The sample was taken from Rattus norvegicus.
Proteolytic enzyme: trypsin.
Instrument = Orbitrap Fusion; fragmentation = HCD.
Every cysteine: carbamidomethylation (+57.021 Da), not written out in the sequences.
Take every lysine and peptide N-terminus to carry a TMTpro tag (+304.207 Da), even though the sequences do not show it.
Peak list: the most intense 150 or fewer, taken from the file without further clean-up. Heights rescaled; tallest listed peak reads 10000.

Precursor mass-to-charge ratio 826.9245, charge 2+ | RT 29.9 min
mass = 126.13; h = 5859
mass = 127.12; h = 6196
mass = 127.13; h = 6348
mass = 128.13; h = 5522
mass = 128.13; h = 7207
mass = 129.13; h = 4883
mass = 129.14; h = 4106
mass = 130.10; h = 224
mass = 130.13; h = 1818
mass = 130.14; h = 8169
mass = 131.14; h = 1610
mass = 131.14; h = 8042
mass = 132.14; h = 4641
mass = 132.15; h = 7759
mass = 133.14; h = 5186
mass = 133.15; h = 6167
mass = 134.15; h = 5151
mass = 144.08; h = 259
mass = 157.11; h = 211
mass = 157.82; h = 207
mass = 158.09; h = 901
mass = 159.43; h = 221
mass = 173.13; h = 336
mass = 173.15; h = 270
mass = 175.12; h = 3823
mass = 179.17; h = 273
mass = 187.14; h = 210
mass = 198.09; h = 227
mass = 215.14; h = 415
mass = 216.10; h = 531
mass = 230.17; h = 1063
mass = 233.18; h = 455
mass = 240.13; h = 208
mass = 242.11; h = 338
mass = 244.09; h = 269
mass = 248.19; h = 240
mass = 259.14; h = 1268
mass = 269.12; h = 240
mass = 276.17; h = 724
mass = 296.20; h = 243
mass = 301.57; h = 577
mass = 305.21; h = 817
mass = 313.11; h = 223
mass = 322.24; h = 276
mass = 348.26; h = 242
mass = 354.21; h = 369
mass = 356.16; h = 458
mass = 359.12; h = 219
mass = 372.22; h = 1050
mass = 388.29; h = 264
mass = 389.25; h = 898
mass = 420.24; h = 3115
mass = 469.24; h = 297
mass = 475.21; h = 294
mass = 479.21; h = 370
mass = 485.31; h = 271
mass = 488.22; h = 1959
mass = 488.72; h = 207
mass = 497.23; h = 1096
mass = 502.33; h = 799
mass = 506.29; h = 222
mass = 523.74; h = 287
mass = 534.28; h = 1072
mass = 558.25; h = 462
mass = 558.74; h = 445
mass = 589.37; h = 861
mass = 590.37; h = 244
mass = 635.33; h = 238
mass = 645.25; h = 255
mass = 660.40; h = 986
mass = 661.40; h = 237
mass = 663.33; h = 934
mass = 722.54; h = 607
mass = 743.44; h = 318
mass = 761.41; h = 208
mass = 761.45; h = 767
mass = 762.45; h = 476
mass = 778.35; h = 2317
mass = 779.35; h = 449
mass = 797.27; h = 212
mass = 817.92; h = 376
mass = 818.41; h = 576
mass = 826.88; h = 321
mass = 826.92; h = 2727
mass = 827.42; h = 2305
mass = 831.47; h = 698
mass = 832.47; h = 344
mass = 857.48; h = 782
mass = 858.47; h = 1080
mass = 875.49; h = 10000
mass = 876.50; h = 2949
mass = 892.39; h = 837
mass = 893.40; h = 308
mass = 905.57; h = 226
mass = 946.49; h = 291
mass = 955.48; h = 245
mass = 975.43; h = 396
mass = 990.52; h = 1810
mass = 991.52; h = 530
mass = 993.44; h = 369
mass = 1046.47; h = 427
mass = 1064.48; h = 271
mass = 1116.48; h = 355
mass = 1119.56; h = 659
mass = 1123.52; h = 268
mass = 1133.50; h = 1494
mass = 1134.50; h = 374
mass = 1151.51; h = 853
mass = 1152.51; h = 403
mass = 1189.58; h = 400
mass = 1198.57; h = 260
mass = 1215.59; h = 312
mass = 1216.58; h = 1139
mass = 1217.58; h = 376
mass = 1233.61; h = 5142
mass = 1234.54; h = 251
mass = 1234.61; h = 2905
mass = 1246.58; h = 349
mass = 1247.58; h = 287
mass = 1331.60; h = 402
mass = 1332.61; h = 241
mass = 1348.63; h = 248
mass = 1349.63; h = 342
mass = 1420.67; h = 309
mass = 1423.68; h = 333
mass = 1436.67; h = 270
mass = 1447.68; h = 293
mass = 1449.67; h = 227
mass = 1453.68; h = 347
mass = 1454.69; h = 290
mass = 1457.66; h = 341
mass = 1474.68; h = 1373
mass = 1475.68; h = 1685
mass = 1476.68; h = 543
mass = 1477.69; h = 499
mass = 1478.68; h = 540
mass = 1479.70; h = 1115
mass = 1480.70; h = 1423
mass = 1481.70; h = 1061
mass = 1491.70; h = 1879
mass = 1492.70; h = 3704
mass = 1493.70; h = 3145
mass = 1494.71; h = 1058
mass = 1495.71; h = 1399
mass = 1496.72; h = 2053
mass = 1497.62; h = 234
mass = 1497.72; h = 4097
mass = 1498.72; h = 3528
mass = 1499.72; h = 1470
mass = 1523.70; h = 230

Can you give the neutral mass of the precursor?
1651.834 Da, found by subtracting 1.00728 from the m/z and multiplying the difference by 2.

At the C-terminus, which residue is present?
Arginine, R.

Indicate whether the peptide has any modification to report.
No.

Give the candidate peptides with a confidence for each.
DNEDNTASILTR, almost certain

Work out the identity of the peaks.
reporter ion = 126.13, reporter ion = 127.12, reporter ion = 127.13, reporter ion = 128.13, reporter ion = 128.13, reporter ion = 129.13, reporter ion = 129.14, reporter ion = 130.13, reporter ion = 130.14, reporter ion = 131.14, reporter ion = 131.14, reporter ion = 132.14, reporter ion = 132.15, reporter ion = 133.14, reporter ion = 133.15, reporter ion = 134.15, y1-H2O = 157.11, y1-NH3 = 158.09, y1 = 175.12, int. LT-CO = 187.14, int. NT-H2O = 198.09, int. LT = 215.14, int. NT = 216.10, int. NE = 244.09, y2-NH3 = 259.14, y2 = 276.17, tag ion = 305.21, int. NED = 359.12, y3-NH3 = 372.22, y3 = 389.25, b1 = 420.24, y4-NH3 = 485.31, y4 = 502.33, a2 = 506.29, b2 = 534.28, y5 = 589.37, y5 iso1 = 590.37, a3 = 635.33, y6 = 660.40, y6 iso1 = 661.40, b3 = 663.33, y7-H2O = 743.44, y7 = 761.45, y7 iso1 = 762.45, b4 = 778.35, b4 iso1 = 779.35, prec-H2O²⁺ = 817.92, prec-NH3²⁺ = 818.41, prec²⁺ = 826.92, prec²⁺ iso1 = 827.42, y8-H2O = 857.48, y8-NH3 = 858.47, y8 = 875.49, y8 iso1 = 876.50, b5 = 892.39, b5 iso1 = 893.40, b6-H2O = 975.43, y9 = 990.52, y9 iso1 = 991.52, b6 = 993.44, b7-H2O = 1046.47, b7 = 1064.48, y10 = 1119.56, a8 = 1123.52, b8-H2O = 1133.50, b8-H2O iso1 = 1134.50, b8 = 1151.51, b8 iso1 = 1152.51, y11-H2O = 1215.59, y11-NH3 = 1216.58, y11-NH3 iso1 = 1217.58, y11 = 1233.61, y11 iso1 = 1234.61, b9-H2O = 1246.58, b9-H2O iso1 = 1247.58

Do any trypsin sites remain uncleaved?
There are none.

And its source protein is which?
Cadherin 18 (Cdh18, F1M702), residues 541 to 552.